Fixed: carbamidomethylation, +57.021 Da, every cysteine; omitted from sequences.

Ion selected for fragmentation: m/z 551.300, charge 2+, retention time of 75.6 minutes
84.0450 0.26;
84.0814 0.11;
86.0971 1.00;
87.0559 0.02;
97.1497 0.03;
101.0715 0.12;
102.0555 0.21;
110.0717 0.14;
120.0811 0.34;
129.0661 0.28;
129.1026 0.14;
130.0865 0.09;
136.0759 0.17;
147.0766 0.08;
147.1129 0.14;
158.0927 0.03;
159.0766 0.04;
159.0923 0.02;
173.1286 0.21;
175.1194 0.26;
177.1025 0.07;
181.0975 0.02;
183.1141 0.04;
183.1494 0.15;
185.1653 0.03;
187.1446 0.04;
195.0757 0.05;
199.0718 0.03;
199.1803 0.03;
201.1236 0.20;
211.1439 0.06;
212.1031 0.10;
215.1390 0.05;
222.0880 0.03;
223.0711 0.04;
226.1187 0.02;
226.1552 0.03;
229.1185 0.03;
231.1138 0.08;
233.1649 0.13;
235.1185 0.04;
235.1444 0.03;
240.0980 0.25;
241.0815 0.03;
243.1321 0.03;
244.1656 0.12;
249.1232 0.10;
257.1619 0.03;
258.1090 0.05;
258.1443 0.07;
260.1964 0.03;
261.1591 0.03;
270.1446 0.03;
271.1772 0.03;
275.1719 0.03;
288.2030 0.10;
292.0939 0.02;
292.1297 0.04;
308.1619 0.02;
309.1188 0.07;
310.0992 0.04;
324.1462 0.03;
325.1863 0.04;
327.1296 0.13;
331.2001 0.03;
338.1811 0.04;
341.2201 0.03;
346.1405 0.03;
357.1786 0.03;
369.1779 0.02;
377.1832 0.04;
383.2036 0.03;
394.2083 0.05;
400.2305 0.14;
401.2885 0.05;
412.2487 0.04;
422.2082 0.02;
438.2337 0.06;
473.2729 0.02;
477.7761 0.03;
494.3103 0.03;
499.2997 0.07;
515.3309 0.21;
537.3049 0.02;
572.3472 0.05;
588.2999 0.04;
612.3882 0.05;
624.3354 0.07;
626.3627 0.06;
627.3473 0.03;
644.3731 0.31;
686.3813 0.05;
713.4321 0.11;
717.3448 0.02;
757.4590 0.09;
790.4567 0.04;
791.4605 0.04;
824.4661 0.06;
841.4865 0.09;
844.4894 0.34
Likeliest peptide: EQSLENLIR
How sure: high, 99%
Chemical formula: C46H80N14O17
Labelled peaks: Imm-E-H2O (84.0450) | Imm-L/I (86.0971) | Imm-N (87.0559) | Imm-Q (101.0715) | a1 (102.0555) | y1-NH3 (158.0927) | y1 (175.1194) | b2-H2O (240.0980) | b2-NH3 (241.0815) | b2 (258.1090) | y2-NH3 (271.1772) | y2 (288.2030) | b3-H2O (327.1296) | internal NLI (341.2201) | internal LEN (357.1786) | y3 (401.2885) | y8-H2O(2+) (477.7761) | y4 (515.3309) | y5-H2O (626.3627) | y5-NH3 (627.3473) | y5 (644.3731) | y6 (757.4590) | y7 (844.4894)

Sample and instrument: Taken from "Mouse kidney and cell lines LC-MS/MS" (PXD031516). The sample material stems from Mus musculus. Sample details: genotype: wild type. The peptides come from proteins digested with trypsin. Acquired with HCD fragmentation.